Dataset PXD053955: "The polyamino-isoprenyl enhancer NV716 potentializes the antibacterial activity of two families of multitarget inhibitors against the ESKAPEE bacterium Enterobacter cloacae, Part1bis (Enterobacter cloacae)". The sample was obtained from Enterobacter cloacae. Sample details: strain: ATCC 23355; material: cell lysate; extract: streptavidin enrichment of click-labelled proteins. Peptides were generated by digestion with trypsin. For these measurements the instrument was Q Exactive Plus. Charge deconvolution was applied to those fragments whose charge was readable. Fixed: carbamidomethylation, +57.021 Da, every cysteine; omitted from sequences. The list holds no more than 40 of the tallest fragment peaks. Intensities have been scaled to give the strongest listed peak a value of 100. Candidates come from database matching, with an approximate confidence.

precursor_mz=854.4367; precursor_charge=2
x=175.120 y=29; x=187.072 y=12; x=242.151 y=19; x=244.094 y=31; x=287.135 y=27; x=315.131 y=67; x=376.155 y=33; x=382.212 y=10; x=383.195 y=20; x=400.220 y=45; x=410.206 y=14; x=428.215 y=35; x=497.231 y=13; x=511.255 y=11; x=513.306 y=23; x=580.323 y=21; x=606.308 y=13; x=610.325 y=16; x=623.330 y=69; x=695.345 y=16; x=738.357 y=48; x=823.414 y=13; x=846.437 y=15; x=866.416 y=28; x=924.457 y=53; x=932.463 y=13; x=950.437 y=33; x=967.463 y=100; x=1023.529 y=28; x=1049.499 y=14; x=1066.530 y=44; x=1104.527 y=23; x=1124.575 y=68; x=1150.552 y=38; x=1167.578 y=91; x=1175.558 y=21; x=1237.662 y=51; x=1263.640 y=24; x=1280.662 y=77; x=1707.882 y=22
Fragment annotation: int(AGL) at 242.15 | a5 at 400.22 | b5-18 at 410.21 | b5 at 428.22 | y9-17 at 1049.50 | y9 at 1066.53 | y10-17 at 1150.55 | y10 at 1167.58 | y11-17 at 1263.64 | y11 at 1280.66
Top candidate: GLEAGLTLGM[Oxidation]ETVWSK
Estimated confidence: weak
Alternatives: none found
Neutral mass: 1706.859 Da